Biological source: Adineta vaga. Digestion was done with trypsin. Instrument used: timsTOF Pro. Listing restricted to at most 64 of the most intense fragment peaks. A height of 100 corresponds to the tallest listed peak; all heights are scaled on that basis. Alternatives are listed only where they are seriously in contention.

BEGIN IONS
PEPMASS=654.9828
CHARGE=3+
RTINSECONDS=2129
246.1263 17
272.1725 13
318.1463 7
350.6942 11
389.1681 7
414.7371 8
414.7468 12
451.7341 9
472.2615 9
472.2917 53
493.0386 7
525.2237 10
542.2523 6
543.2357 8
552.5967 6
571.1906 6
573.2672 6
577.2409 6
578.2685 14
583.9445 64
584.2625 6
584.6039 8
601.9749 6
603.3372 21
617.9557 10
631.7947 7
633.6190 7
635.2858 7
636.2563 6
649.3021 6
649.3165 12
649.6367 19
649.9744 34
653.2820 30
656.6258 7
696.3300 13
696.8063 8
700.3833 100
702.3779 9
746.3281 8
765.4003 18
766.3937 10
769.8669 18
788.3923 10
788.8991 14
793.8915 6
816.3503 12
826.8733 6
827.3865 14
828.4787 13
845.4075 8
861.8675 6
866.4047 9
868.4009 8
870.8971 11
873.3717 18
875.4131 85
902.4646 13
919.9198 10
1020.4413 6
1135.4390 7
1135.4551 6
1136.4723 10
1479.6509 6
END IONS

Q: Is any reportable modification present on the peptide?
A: Yes, modified as follows: carbamidomethylation on C1.

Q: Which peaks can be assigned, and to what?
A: 700.3833 is y6; 472.2917 is y4; 653.2820 is b5; 603.3372 is y5; 873.3717 is b7; 246.1263 is a2; 788.8991 is y13(2+) 13C; 828.4787 is y7; 816.3503 is b6; 350.6942 is y6(2+); 788.3923 is y13(2+); 525.2237 is b4; 472.2615 is y8(2+); 845.4075 is y14(2+); 543.2357 is internal-NHQY; 414.7371 is y7(2+); 746.3281 is b12(2+); 1020.4413 is b8; 636.2563 is b5-NH3; 649.3021 is prec-NH3(3+); 1135.4551 is b9

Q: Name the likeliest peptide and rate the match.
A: C[Carbamidomethyl]INHQYGFDKPMPVTR (very strong)